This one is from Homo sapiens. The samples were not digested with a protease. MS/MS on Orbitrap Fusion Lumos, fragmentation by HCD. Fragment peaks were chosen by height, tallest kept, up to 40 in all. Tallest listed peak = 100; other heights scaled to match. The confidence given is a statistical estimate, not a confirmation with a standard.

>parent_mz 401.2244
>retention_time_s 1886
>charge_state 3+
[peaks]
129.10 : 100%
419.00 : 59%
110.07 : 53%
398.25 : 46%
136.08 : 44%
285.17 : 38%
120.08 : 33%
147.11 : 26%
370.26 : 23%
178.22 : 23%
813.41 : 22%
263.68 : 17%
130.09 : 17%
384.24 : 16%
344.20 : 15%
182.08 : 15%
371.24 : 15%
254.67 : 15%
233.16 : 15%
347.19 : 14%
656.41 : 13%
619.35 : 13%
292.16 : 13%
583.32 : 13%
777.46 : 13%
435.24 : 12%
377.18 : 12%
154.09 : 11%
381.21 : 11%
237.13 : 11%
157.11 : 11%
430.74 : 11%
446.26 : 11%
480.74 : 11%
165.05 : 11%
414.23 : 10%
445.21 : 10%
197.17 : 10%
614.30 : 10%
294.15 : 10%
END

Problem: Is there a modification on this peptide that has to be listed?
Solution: None.

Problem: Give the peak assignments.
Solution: [(129.10, "y1-18"), (110.07, "imm(H)"), (120.08, "imm(F)"), (147.11, "y1"), (813.41, "y7"), (130.09, "y1-17"), (347.19, "y3"), (619.35, "b5"), (292.16, "y5^2"), (583.32, "y5"), (446.26, "y4"), (480.74, "y8^2")]

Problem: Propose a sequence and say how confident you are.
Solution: KLFTEHVAEK, very strong, 99%

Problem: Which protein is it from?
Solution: CDK2-associated and cullin domain-containing protein 1 (CACUL1, Q86Y37), residues 250 to 259.

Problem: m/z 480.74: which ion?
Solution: The annotation at m/z 480.74 is y8^2, which stands for the last 8 residues (FTEHVAEK), charge 2+.